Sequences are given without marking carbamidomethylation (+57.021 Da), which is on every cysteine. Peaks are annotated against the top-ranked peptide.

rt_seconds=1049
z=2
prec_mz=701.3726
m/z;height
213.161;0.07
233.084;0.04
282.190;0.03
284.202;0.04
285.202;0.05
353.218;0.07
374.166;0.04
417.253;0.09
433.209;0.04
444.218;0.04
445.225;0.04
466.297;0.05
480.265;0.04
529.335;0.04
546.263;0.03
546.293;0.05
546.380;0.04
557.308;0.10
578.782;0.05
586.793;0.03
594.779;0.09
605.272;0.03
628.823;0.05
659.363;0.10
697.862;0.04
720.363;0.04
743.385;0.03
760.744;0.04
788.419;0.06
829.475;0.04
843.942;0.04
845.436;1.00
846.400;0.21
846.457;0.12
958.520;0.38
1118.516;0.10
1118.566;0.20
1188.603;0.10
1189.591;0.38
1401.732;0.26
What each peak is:
433.209 y3 +EER
546.293 y4 +L
659.363 y5 +L
788.419 y6 +E
845.436 y7 +G
958.520 y8 +I
1118.566 y9 +C
1189.591 y10 +A
213.161 b2 +VI
284.202 b3 +A
557.308 b5 +CI
743.385 b7 +GE
586.793 y10-NH3^2+
Suggested sequence: VIACIGELLEER
Chance of being right: 99%
Formula: C60H104N16O20S; Matched intensity: 57%; Bonds covered: 8 of 11; Residues the ladder does not order: V1-I2, E10-R12

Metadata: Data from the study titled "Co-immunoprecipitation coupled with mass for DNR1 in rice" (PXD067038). The material is from Oryza sativa. Sample conditions: strain: Zhonghua 11; genotype: pAct::DNR1-Flag transgenic; treatment: anti-Flag co-immunoprecipitation of DNR1-Flag; extract: anti-Flag immunoprecipitate, gel band. Digested with trypsin. Setup: autoflex, CID.